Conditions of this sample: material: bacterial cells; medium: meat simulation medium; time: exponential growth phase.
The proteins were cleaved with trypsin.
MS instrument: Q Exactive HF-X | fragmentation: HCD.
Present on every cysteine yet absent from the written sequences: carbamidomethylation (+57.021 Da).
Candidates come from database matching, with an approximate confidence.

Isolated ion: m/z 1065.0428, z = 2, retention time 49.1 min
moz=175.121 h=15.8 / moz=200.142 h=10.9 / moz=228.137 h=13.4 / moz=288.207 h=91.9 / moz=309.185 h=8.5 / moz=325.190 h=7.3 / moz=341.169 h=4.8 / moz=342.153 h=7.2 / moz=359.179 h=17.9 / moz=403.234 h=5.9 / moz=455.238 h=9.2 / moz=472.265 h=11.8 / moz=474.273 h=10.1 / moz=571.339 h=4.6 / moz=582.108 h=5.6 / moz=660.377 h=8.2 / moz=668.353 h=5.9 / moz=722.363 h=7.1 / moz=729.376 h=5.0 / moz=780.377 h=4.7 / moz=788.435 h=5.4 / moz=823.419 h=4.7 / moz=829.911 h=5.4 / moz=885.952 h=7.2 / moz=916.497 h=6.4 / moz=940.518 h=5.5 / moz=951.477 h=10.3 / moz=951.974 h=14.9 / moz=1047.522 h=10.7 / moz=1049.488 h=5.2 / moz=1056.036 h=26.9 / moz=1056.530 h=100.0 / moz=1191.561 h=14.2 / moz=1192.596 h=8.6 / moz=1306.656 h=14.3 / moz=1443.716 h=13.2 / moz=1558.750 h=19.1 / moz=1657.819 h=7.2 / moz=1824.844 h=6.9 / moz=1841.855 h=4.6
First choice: QVMLVDHNEFQQSVADIR
Reliability: secure, 99%
Competing matches: none
PTMs: none; Chemical formula: C91H145N27O30S; Calculated mass: 2128.0371 Da; Precursor mass error: +15.9 ppm; Intensity explained: 85%; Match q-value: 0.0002; Taxon: Carnobacterium maltaromaticum; Residues whose order the peaks leave open: Q1-V2, N8-F10, S13-V14
Peak assignments:
moz=175.121 h=15.8 label=y1 / moz=200.142 h=10.9 label=a2 / moz=228.137 h=13.4 label=b2 / moz=288.207 h=91.9 label=y2 / moz=309.185 h=8.5 label=n/a / moz=325.190 h=7.3 label=n/a / moz=341.169 h=4.8 label=b3-H2O / moz=342.153 h=7.2 label=b3-NH3 / moz=359.179 h=17.9 label=b3 / moz=403.234 h=5.9 label=y3 / moz=455.238 h=9.2 label=b4-NH3 / moz=472.265 h=11.8 label=b4 / moz=474.273 h=10.1 label=y4 / moz=571.339 h=4.6 label=b5 / moz=582.108 h=5.6 label=n/a / moz=660.377 h=8.2 label=y6 / moz=668.353 h=5.9 label=b6-H2O / moz=722.363 h=7.1 label=y12^2 / moz=729.376 h=5.0 label=n/a / moz=780.377 h=4.7 label=n/a / moz=788.435 h=5.4 label=y7 / moz=823.419 h=4.7 label=b7 / moz=829.911 h=5.4 label=n/a / moz=885.952 h=7.2 label=y15^2 / moz=916.497 h=6.4 label=y8 / moz=940.518 h=5.5 label=n/a / moz=951.477 h=10.3 label=y16^2 / moz=951.974 h=14.9 label=y16^2 13C / moz=1047.522 h=10.7 label=n/a / moz=1049.488 h=5.2 label=b9-NH3 / moz=1056.036 h=26.9 label=p-H2O^2 / moz=1056.530 h=100.0 label=p-NH3^2 / moz=1191.561 h=14.2 label=n/a / moz=1192.596 h=8.6 label=n/a / moz=1306.656 h=14.3 label=y11 / moz=1443.716 h=13.2 label=y12 / moz=1558.750 h=19.1 label=y13 / moz=1657.819 h=7.2 label=y14 / moz=1824.844 h=6.9 label=b16-NH3 / moz=1841.855 h=4.6 label=n/a